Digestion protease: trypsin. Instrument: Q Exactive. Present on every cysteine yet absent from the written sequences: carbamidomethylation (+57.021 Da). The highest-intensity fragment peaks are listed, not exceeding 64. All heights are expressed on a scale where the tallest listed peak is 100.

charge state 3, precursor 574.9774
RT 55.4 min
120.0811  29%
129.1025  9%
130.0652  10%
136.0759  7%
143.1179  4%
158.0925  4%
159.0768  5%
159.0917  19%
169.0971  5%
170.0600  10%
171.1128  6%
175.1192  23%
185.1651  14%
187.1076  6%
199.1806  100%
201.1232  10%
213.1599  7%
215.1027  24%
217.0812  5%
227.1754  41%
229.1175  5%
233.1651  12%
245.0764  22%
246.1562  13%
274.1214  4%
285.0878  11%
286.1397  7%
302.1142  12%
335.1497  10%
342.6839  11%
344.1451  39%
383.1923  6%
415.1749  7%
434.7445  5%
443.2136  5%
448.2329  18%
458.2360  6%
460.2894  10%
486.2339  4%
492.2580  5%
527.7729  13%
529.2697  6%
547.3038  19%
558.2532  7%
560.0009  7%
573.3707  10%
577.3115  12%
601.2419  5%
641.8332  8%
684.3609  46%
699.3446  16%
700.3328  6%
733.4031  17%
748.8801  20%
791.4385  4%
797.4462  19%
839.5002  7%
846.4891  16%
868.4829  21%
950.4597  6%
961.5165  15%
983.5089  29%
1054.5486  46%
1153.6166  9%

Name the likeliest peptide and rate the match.
#1 IIVDEVADAIHVICR, probability 0.99

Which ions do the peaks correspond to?
mz,ion
199.1806,a2
1054.5486,y9
684.3609,y5
227.1754,b2
344.1451,internal VDE
983.5089,y8
215.1027,internal VD
175.1192,y1
245.0764,internal DE
868.4829,y7
748.8801,y13^2
547.3038,y4
797.4462,y6
448.2329,y3
699.3446,y12^2
185.1651,internal IV-28
527.7729,y9^2
577.3115,y10^2
342.6839,y5^2
201.1232,internal EV-28
335.1497,y2
1153.6166,y10
641.8332,y11^2
213.1599,internal IV
286.1397,internal VAD
187.1076,internal VD-28
171.1128,internal VA
492.2580,y8^2
217.0812,internal DE-28
229.1175,internal EV
443.2136,internal VDEV
434.7445,y7^2
143.1179,internal VA-28
274.1214,internal IC
158.0925,y1-17
Further peaks fit a co-eluting peptide: WDLCLATLR (2+, m/z 574.30): b2 302.1142, y4 460.2894, y5 573.3707, y6 733.4031, y7 846.4891, y8 961.5165